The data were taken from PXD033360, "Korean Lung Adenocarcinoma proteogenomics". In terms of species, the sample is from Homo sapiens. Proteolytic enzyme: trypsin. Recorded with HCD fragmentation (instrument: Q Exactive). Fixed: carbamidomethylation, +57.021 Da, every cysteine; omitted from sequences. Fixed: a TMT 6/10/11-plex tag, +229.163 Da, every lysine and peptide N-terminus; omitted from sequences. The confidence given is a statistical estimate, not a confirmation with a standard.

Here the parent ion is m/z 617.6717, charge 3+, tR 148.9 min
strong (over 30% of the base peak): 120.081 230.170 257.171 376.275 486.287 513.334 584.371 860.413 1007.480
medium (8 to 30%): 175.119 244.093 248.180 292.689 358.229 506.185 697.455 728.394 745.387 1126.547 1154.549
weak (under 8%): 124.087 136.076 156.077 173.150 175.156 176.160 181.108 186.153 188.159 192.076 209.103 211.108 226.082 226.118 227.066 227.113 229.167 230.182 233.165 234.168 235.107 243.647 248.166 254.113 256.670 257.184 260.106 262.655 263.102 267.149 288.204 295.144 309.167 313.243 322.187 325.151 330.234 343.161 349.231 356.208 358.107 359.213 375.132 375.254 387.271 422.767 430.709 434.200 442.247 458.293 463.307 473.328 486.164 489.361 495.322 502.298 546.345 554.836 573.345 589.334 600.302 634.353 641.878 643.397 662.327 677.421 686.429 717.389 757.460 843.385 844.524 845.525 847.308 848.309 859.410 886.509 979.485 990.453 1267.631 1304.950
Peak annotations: {"y1": 376.275, "y2": 513.334, "y2^2": 257.171, "y3": 584.371, "y3^2": 292.689, "y4": 697.455, "y4^2": 349.231, "y5": 844.524, "y5^2": 422.767, "b1": 358.229, "b2": 486.287, "b4": 745.387, "b5": 860.413, "b6": 1007.480, "b7": 1154.549, "b8": 1267.631, "y2-H2O": 495.322, "b3-NH3": 600.302, "b5-NH3": 843.385, "b6-NH3": 990.453, "a1": 330.234, "a2": 458.293, "a3": 589.334, "a4": 717.389, "a6": 979.485, "a7": 1126.547, "int. AH-CO": 181.108, "int. AH": 209.103, "int. DF-CO": 235.107, "int. QD": 244.093, "int. QM": 260.106, "int. DF": 263.102, "int. FF-CO": 267.149, "int. FF": 295.144, "int. LAH": 322.187, "int. MQD": 375.132, "imm. F": 120.081, "cleaved tag": 230.170}
Sequences that fit:
1) QQMQDFFLAHK - 0.99
Modifications: only the fixed ones; Calculated monoisotopic mass: 1849.9915 Da; Precursor error: +1.0 ppm; Matched intensity: 78%; Neutral mass: 1849.993 Da